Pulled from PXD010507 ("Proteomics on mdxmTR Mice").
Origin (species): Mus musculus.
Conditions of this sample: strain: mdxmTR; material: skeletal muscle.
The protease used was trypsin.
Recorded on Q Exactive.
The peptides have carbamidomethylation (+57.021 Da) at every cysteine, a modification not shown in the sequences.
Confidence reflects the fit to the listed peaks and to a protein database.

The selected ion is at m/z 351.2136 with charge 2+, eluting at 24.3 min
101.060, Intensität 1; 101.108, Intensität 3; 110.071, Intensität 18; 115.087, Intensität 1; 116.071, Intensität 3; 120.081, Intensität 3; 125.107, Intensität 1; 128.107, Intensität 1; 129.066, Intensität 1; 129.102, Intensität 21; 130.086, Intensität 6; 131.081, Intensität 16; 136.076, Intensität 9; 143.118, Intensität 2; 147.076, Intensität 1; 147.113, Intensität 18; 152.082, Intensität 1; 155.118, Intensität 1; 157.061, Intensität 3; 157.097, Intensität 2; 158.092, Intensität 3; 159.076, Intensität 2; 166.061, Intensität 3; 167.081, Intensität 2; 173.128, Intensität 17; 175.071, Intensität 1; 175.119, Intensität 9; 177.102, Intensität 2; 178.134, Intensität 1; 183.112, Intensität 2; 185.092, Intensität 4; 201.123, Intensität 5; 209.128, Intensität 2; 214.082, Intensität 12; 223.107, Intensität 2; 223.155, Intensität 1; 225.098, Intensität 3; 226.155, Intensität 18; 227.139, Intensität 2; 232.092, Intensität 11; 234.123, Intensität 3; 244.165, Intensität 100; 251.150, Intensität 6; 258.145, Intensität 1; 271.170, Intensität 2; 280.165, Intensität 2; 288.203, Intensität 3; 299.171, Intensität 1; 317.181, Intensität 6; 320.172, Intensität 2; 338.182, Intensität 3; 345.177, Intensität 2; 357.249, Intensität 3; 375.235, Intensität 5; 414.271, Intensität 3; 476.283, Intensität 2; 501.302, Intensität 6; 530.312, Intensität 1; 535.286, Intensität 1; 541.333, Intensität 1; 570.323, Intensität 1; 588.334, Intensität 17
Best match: ISSGLPK
Match probability: 0.99
Runners-up: -
Modified residues: none
Chemical formula: C31H56N8O10
Calculated mass: 700.4119 Da
Intensity explained: 67%
From protein: Aconitate hydratase, mitochondrial (Aco2, Q99KI0)
Position in protein: 111-117
Neutral mass: 700.413 Da
Peptide ends: one end was not made by the enzyme
Peaks accounted for:
147.113 → y1 +K
244.165 → y2 +P
357.249 → y3 +L
414.271 → y4 +G
501.302 → y5 +S
588.334 → y6 +S
201.123 → b2 +IS
345.177 → b4 +SG
129.102 → y1-H2O
130.086 → y1-NH3
226.155 → y2-H2O
227.139 → y2-NH3
570.323 → y6-H2O
183.112 → b2-H2O
173.128 → a2
317.181 → a4
147.076 → internal SS-CO
157.061 → internal SS-H2O
175.071 → internal SS
214.082 → internal SSG-H2O
232.092 → internal SSG
258.145 → internal SGL
101.108 → imm K